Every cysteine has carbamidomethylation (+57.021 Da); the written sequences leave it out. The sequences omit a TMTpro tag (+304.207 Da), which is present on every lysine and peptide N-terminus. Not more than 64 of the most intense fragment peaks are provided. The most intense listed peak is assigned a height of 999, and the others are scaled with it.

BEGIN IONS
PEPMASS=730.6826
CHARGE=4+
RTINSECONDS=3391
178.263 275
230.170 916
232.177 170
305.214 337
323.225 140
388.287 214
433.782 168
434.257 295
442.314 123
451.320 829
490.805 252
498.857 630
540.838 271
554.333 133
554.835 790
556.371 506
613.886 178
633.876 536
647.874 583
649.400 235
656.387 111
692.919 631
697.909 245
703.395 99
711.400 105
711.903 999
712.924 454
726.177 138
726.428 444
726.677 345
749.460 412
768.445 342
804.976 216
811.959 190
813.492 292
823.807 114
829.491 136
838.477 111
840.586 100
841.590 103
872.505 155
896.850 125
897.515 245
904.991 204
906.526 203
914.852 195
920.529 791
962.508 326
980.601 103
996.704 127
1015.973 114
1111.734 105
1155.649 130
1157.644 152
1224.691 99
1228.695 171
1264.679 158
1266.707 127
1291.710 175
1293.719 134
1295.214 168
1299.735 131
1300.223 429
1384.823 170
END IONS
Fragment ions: 451.320 (y1) | 442.314 (y2++) | 996.704 (y3) | 498.857 (y3++) | 1111.734 (y4) | 556.371 (y4++) | 613.886 (y5++) | 649.400 (y6++) | 1384.823 (y7) | 692.919 (y7++) | 749.460 (y8++) | 813.492 (y9++) | 906.526 (y10++) | 829.491 (y13+++) | 434.257 (b1) | 433.782 (b2++) | 980.601 (b3) | 490.805 (b3++) | 554.835 (b4++) | 647.874 (b5++) | 711.903 (b6++) | 768.445 (b7++) | 811.959 (b8++) | 904.991 (b10++) | 962.508 (b11++) | 823.807 (b13+++) | 804.976 (y9-NH3++) | 897.515 (y10-H2O++) | 703.395 (b6-NH3++) | 838.477 (b9-H2O++) | 726.177 (p-H2O++++) | 726.428 (p-NH3++++) | 305.214 (tag ion) | 726.677 (p-NH3++++ 13C)
Top candidate: EKNQWQLSADDLKK (very strong, 99%)
Elemental formula: C106[13C]28H219N25[15N]8O37
Backbone bonds with an ion: 13 of 13

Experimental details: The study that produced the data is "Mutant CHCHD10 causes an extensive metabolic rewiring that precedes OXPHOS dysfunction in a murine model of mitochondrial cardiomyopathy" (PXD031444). Derived from Mus musculus. Sample conditions: material: heart. The enzyme used for digestion was trypsin. Precursors were fragmented using HCD; instrument: Orbitrap Fusion Lumos.